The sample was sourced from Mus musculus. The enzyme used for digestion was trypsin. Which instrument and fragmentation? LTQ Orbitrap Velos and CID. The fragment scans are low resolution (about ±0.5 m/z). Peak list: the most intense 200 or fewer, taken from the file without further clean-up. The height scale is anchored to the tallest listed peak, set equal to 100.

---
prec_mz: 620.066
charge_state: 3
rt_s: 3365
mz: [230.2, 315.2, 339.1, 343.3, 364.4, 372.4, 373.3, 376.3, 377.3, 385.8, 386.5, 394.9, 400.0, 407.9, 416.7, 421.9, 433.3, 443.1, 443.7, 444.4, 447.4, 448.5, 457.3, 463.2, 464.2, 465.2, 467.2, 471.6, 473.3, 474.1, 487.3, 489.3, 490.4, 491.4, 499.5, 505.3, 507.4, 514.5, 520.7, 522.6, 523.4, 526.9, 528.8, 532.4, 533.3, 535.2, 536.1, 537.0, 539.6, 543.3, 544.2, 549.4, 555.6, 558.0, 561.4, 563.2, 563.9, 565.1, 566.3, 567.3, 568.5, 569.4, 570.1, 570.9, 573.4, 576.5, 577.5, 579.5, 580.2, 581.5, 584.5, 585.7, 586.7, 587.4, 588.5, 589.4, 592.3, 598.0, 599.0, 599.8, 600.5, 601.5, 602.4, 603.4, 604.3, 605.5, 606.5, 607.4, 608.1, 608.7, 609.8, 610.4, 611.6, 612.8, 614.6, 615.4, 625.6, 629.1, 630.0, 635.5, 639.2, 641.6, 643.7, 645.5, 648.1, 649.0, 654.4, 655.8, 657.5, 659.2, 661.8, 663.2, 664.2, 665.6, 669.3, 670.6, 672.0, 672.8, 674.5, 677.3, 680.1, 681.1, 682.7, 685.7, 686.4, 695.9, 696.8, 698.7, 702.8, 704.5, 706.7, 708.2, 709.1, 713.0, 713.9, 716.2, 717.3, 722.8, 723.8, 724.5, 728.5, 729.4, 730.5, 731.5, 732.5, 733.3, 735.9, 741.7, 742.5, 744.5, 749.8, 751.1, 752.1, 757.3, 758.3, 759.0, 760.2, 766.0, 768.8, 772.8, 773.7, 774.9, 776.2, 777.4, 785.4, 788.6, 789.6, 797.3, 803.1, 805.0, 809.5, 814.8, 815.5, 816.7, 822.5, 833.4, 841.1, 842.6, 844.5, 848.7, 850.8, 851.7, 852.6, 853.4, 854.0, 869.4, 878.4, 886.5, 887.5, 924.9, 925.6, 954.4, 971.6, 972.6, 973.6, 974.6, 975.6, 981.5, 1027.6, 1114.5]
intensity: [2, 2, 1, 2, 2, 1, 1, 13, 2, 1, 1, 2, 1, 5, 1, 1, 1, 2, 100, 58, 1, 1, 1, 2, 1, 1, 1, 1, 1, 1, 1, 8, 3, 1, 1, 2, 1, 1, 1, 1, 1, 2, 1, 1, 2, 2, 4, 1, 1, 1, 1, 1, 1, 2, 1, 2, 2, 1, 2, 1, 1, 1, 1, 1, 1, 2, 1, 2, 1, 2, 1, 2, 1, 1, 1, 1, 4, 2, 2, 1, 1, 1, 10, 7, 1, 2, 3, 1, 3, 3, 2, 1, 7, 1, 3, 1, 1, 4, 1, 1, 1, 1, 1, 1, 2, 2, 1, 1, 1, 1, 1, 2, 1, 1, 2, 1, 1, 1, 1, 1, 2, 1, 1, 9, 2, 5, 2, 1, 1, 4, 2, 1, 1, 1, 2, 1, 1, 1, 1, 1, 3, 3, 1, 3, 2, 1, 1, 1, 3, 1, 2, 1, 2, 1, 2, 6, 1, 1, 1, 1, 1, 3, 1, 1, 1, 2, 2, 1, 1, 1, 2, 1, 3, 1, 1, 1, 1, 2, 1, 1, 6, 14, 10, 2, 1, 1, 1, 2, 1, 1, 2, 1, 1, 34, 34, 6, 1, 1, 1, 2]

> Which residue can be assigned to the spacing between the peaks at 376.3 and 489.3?
A difference of 113.0 is observed; it matches leucine or isoleucine (L/I), residue mass 113.1.

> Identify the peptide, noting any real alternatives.
(+229.16)-IAK(+229.16)DPSWIIK(+229.16) (98%)

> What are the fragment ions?
376.3 y1
377.3 y1 M+1
443.7 b4^2+
489.3 y2
490.4 y2 M+1
602.4 y3
629.1 b7^2+
685.7 b8^2+
886.5 b4
887.5 b4 M+1
972.6 y6

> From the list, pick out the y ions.
y1, y2, y3 and y6.